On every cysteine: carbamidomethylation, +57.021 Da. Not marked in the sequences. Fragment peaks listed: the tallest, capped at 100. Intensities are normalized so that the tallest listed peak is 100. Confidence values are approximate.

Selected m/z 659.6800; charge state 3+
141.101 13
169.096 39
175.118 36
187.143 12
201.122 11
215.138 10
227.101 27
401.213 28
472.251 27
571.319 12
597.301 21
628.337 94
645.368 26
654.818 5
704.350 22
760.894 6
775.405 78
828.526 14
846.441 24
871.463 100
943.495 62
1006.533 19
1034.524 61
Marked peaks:
- 175.118: y1 +R
- 401.213: y3 +PE
- 571.319: y5 +AV
- 628.337: y6 +G
- 775.405: y7 +F
- 846.441: y8 +A
- 943.495: y9 +P
- 472.251: y9^2
- 645.368: b5
- 871.463: b7 +PE
- 1034.524: b8 +Y
- 1006.533: a8
- 141.101: PA-CO internal
- 169.096: PA internal
- 227.101: PE internal
Likeliest peptide: IREVFPEYPAFGAVPER (99%)
Mods: none
Elemental formula: C93H137N23O25
Theoretical neutral mass: 1976.0156 Da
Intensity explained: 86%
Bond coverage: 9 of 16
Precursor neutral mass: 1976.018 Da
Residues the ladder does not order: I1-F5, P6-E7, A13-V14, P15-E16

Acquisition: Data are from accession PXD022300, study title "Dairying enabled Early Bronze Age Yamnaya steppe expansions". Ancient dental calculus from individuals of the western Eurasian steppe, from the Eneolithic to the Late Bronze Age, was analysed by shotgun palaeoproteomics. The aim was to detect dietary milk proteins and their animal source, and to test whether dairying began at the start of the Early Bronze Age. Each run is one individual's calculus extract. Sample conditions: organism: Homo sapiens; material: dental calculus (ancient). Proteolysis: trypsin. Which instrument? Q Exactive HF.